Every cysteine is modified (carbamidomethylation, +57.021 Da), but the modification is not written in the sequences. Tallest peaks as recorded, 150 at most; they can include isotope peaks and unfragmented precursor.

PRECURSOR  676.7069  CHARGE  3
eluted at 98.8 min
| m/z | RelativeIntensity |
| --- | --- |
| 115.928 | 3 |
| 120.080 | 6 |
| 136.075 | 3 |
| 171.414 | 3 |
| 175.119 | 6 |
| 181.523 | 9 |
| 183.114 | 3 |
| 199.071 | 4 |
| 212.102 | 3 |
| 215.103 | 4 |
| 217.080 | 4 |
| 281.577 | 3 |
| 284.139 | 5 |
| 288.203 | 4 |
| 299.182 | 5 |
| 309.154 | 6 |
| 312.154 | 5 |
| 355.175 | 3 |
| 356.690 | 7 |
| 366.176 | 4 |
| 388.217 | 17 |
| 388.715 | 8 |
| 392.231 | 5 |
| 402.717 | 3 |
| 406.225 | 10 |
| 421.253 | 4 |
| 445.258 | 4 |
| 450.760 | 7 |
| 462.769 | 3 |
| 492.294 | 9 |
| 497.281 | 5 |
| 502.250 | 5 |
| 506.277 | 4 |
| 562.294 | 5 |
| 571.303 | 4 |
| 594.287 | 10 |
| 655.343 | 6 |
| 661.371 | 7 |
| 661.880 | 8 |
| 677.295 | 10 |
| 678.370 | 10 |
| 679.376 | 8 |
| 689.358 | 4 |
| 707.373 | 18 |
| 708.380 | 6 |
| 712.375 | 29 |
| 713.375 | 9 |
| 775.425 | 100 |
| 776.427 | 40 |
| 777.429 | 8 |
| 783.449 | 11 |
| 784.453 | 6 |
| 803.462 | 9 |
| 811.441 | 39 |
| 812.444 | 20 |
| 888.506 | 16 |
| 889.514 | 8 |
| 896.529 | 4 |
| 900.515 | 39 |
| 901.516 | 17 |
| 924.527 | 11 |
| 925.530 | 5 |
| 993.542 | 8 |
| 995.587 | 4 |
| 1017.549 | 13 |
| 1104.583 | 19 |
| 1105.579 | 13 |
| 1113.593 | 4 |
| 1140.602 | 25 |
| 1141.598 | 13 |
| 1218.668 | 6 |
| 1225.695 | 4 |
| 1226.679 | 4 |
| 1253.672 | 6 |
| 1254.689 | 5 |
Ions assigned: y1 +R = 175.119 | y3 +FV = 421.253 | y4 +A = 492.294 | y5 +W = 678.370 | y6 +P = 775.425 | y6++ = 388.217 | y7 +L = 888.506 | y8 +E = 1017.549 | y9 +S = 1104.583 | b3 +AAR = 299.182 | b7 = 655.343 | b8 +G = 712.375 | b8++ = 356.690 | b9 +V = 811.441 | b9++ = 406.225 | b10 +L = 924.527 | b10++ = 462.769 | b11++ +S = 506.277 | b12 +E = 1140.602 | b13 +L = 1253.672 | b11-H2O = 993.542 | b11-H2O++ = 497.281 | b12-NH3++ = 562.294 | a9 = 783.449 | a10 = 896.529 | a13 = 1225.695 | int. SE-H2O = 199.071 | int. SE = 217.080 | int. PW = 284.139 | int. PWA = 355.175 | F immonium = 120.080 | y6++ isotope = 388.715 | y5 isotope = 679.376 | b8 isotope = 713.375 | y6 isotope = 776.427 | y6 2nd isotope = 777.429 | a9 isotope = 784.453 | b9 isotope = 812.444 | y7 isotope = 889.514 | b10 isotope = 925.530 | y9 isotope = 1105.579 | b12 isotope = 1141.598
Match: AARPSTAGVLSELPWAFVR 99%
Mods: none | Mass error: +1.8 ppm | Intensity explained: 70% | Bond coverage: 12 of 18 | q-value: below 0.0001 | Protein: Uncharacterized protein (TGME49_219710, S8FZD4) | Protein's organism: Toxoplasma gondii | Stretches of unproven order: A1-R3, P4-A7, F17-V18

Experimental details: This sample is of Toxoplasma gondii ME49 origin. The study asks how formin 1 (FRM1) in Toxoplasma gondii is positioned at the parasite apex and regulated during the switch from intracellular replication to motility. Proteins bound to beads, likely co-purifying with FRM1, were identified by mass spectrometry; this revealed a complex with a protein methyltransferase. Conditions of this sample: strain: ME49; extract: in-gel tryptic digest. Peptides were generated by digestion with trypsin. Source instrument: Orbitrap Eclipse.